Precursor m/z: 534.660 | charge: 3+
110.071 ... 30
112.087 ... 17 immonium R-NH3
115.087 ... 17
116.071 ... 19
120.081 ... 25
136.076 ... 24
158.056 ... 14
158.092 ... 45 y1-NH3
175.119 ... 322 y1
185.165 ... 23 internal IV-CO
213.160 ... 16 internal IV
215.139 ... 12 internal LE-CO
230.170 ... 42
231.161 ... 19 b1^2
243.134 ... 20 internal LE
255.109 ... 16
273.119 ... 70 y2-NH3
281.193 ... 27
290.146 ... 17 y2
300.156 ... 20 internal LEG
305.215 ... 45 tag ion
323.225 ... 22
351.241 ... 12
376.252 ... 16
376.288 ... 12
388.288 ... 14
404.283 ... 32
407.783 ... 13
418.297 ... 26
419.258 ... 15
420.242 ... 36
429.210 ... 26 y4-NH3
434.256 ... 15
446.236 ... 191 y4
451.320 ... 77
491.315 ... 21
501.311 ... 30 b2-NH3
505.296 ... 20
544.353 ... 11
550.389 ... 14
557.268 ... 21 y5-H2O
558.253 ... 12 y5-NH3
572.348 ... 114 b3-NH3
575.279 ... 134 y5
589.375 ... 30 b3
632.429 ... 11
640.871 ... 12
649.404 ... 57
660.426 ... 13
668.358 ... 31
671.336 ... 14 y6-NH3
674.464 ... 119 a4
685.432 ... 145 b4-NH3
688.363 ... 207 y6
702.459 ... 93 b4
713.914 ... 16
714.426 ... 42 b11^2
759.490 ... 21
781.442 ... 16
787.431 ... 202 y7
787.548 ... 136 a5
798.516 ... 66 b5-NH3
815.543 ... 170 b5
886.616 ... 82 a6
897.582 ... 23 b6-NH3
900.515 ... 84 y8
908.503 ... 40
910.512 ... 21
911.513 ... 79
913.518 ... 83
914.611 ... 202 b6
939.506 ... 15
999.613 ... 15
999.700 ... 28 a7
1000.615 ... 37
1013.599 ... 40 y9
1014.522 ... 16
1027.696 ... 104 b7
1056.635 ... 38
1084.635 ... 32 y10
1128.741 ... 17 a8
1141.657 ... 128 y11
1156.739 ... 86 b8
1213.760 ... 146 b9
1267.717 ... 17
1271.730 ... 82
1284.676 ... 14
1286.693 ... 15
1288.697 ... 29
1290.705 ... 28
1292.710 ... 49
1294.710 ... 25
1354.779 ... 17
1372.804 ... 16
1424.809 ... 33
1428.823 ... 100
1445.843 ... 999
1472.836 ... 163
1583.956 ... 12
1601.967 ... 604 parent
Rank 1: [+304.2071]-RGALIVLEGVDR
Confidence: 0.99
Modifications: a TMTpro tag on the N-terminus | Formula: C64[13C]7H125N19[15N]2O20 | Theoretical neutral mass: 1600.9585 Da | Explained intensity: 60% | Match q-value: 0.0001 | Source protein: Thymidylate kinase (Dtymk, P97930) | Measured neutral mass: 1600.958 Da

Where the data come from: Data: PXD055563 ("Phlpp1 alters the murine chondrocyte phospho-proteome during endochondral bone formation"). Sample: Mus musculus. Sample details: material: chondrocytes; extract: total protein (unenriched); fraction: 08. Protease used: trypsin. MS instrument: Orbitrap Fusion Lumos.